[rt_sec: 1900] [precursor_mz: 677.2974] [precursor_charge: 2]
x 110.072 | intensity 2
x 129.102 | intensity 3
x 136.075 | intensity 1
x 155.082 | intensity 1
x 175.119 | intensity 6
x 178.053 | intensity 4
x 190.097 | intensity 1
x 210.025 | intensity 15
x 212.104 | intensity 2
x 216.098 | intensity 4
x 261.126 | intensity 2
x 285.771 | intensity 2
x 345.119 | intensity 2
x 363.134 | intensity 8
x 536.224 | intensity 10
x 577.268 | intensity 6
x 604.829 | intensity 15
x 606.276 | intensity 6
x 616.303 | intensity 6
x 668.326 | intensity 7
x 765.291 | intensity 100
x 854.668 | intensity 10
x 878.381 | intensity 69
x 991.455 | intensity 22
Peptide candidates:
- TNM[Oxidation]LLGGDNC[Carbamidomethyl]SR | very high, 99%
Modifications: oxidation on M3 and carbamidomethylation on C10
Formula: C51H88N18O21S2
Backbone bonds with an ion: 6 of 11
Protein's organism: Chlamydomonas reinhardtii
Precursor neutral mass: 1352.580 Da
Stretches of unproven order: T1-N2, G6-D8, N9-S11
Marked peaks: 175.12 -> y1 +R | 536.22 -> y4 +NC[Carbamidomethyl]S | 765.29 -> y7 +GGD | 878.38 -> y8 +L | 991.46 -> y9 +L | 216.10 -> b2 +TN | 363.13 -> b3 +M[Oxidation] | 345.12 -> b3-H2O | 261.13 -> int(M[Oxidation]L)

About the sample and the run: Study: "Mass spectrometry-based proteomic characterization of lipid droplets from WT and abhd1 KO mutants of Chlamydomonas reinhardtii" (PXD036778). The origin of the sample is Chlamydomonas reinhardtii. The sample: material: isolated lipid droplets; treatment: nitrogen starvation; genotype: wild type. Peptides were generated by digestion with trypsin. Data were collected on Q Exactive HF.